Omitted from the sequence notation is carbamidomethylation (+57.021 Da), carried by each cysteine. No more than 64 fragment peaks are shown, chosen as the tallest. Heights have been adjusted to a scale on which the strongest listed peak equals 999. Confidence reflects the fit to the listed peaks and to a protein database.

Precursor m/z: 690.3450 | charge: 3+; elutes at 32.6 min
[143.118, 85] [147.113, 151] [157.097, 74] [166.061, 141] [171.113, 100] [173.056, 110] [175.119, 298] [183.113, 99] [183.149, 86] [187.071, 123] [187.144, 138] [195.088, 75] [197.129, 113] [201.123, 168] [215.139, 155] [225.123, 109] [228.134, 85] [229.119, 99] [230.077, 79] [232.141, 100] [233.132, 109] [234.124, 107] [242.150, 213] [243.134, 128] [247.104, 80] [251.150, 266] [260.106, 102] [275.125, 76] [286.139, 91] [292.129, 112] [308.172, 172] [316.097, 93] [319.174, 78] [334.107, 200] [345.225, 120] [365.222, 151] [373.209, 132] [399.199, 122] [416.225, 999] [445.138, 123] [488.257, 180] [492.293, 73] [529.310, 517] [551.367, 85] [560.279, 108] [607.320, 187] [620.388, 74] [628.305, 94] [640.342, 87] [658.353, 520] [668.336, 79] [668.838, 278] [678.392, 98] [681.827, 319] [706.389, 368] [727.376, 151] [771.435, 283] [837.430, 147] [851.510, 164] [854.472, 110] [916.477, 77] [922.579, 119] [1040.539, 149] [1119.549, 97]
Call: IHGLADVMQGEM(+15.99)IELPSGR
Probability: 0.95
Could also be: none
Calculated monoisotopic mass: 2068.0081 Da
Precursor mass error: +2.4 ppm
Cleavages seen: 13 of 18
Protein: ATP synthase subunit alpha (atpA, A0A191W7I8)
Residues: 41-59
Organism: Vibrio anguillarum
Ions assigned: internal GL-28 143.118 | internal GL 171.113 | y_1 175.119 | internal AD 187.071 | internal HG 195.088 | internal IE-28 215.139 | internal IE-18 225.123 | y_2 232.141 | internal GLA 242.150 | internal IE 243.134 | b_2 251.150 | internal MQ 260.106 | internal ADV 286.139 | b_3 308.172 | internal GEM(+15.99)-18 316.097 | y_3 319.174 | internal GEM(+15.99) 334.107 | y_4-17 399.199 | y_4 416.225 | b_5 492.293 | y_5 529.310 | b_6 607.320 | y_6-18 640.342 | y_6 658.353 | a_7 678.392 | b_7 706.389 | y_7 771.435 | b_8 837.430 | y_8-64 854.472 | y_10-64 1040.539

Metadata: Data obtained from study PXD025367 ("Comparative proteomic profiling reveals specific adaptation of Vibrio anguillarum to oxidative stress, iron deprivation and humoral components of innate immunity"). The sample was prepared from Vibrio anguillarum. Proteins were proteolysed with trypsin. The instrument was Q Exactive, and the fragmentation method was HCD.